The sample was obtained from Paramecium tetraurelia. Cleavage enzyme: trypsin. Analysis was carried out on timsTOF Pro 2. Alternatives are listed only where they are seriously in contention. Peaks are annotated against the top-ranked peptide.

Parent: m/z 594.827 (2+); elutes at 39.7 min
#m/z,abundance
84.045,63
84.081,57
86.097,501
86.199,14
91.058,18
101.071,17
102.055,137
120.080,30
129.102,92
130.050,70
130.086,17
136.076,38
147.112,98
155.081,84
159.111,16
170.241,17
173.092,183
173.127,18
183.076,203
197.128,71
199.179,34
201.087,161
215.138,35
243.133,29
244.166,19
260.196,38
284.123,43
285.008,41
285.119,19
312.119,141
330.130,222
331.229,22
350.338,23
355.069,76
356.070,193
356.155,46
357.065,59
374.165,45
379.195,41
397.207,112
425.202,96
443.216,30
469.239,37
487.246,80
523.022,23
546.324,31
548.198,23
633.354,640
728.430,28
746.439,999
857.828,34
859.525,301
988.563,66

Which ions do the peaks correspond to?
84.05: immonium E-H2O; 84.08: immonium K-NH3; 86.10: immonium L/I; 102.06: a1; 129.10: y1-H2O; 130.09: y1-NH3; 147.11: y1; 173.09: a2; 183.08: b2-H2O; 201.09: b2; 215.14: EI-CO internal; 243.13: EI internal; 260.20: y2; 312.12: b3-H2O; 330.13: b3; 331.23: y3; 374.17: SNTA internal; 425.20: b4-H2O; 443.22: b4; 546.32: y5; 633.35: y6; 728.43: y7-H2O; 746.44: y7; 859.53: y8; 988.56: y9

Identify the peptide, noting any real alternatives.
EAEILSNTAIK
Est. probability: 99%
Also possible: none

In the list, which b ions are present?
b2, b3 and b4.